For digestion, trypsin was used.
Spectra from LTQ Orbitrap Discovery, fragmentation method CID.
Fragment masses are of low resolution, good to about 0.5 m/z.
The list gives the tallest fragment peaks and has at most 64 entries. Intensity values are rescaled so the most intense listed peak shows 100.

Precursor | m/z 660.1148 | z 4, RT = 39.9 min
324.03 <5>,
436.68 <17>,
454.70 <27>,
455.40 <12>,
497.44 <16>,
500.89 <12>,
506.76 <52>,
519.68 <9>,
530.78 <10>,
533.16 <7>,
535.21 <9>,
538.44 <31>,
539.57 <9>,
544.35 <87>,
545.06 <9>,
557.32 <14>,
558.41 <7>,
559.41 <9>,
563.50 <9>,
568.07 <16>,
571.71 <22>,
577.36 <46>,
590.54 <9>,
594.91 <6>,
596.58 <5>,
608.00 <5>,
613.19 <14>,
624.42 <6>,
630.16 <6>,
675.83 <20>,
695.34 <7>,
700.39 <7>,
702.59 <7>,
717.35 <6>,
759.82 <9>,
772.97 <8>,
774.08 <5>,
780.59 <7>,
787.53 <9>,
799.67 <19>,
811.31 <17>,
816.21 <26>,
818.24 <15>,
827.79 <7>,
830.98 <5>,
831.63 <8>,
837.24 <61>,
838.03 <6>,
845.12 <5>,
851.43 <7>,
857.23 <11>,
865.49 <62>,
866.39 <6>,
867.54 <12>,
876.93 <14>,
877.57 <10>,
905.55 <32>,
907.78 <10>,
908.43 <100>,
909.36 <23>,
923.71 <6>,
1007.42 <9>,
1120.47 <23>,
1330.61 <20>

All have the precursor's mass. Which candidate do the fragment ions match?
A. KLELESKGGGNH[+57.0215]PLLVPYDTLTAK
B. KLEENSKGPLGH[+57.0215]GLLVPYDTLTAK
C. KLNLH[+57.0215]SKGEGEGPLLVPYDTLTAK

A, which is KLELESKGGGNH[+57.0215]PLLVPYDTLTAK. Matches among the b and y ions: 25 for A, 20 for B and 21 for C.

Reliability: fairly confident
Explained peaks: [(436.68, "b12+++"), (454.70, "y8++"), (506.76, "b14+++"), (533.16, "y5"), (544.35, "b15+++"), (557.32, "b11++"), (577.36, "b16+++"), (613.19, "b5"), (630.16, "y6-H2O"), (675.83, "y19+++"), (700.39, "b6"), (759.82, "b14++"), (799.67, "y22+++"), (811.31, "y7"), (816.21, "b15++"), (837.24, "y23+++"), (865.49, "b16++"), (876.93, "y16++"), (905.55, "y17++"), (908.43, "y8"), (909.36, "y8 isotope"), (1007.42, "y9"), (1120.47, "y10"), (1330.61, "y12")]